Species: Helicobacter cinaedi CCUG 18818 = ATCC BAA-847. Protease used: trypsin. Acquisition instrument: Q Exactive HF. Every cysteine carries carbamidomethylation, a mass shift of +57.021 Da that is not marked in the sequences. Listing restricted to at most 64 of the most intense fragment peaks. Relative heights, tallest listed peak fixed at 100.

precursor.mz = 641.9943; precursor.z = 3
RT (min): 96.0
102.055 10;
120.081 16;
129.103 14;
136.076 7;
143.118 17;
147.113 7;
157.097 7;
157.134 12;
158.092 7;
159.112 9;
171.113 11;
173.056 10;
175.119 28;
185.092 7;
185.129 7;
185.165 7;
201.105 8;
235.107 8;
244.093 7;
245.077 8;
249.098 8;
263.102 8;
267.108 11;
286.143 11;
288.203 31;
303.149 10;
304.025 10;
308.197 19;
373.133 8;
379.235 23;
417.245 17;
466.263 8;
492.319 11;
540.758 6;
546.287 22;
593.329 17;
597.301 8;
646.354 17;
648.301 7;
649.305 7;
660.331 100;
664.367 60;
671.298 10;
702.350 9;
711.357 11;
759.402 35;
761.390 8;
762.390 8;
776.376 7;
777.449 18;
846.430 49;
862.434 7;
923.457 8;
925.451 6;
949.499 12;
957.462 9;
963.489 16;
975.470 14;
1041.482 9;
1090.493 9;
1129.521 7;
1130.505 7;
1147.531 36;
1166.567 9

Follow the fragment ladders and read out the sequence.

Precursor m/z = 641.9943, charge = 3+, neutral mass = 1922.961 Da.

y ions in order from the C-terminus, measured from water plus a proton (19.018):
y1 175.119: +156.101 = R
y2 288.203: +113.084 = L/I
y3 417.245: +129.042 = E
y4 546.287: +129.042 = E
y5 660.331: +114.044 = N
y6 759.402: +99.071 = V
y7 846.430: +87.028 = S
y8 975.470: +129.040 = E
y9 1090.493: +115.023 = D
y10 1147.531: +57.038 = G
Remaining mass between the last y ion and MH+: 776.44 = an unassigned stretch

Starting from a proton (1.007), the b series reads from the N-terminus:
b2 185.092: +184.085 = a gap, perhaps P + S
b3 286.143: +101.051 = T
b? 593.329: +307.186 = an unassigned stretch
b? 664.367: +71.038 = A
b? 777.449: +113.082 = L/I
b? 949.499: +172.050 = a gap, perhaps D + G

That gives [184.085]T[307.186]ALGDESVNEELR; these steps do not settle the rest. L is written for L/I.

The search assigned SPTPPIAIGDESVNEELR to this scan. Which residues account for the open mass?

184.085 Da is SP, whose residues add up to 184.085.
307.186 Da is PPI, whose residues add up to 307.190.
Calculated mass 1922.959 Da; observed 1922.961 Da.

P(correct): 0.99
Peaks accounted for:
- imm. E, 102.055
- internal-IG-CO, 143.118
- a2, 157.097
- internal-IA-CO, 157.134
- y1-NH3, 158.092
- internal-IG, 171.113
- internal-GD, 173.056
- y1, 175.119
- b2, 185.092
- internal-IA, 185.129
- internal-NE, 244.093
- internal-DE, 245.077
- b3, 286.143
- y2, 288.203
- internal-PPI, 308.197
- internal-NEE, 373.133
- internal-PPIA, 379.235
- y3, 417.245
- internal-PPIAI, 492.319
- y4, 546.287
- b6, 593.329
- b7-H2O, 646.354
- y5, 660.331
- b7, 664.367
- y6, 759.402
- y14-H2O^2, 762.390
- b8, 777.449
- y7, 846.430
- b10, 949.499
- y8-H2O, 957.462
- y8, 975.470
- y9, 1090.493
- y10-H2O, 1129.521
- y10-NH3, 1130.505
- y10, 1147.531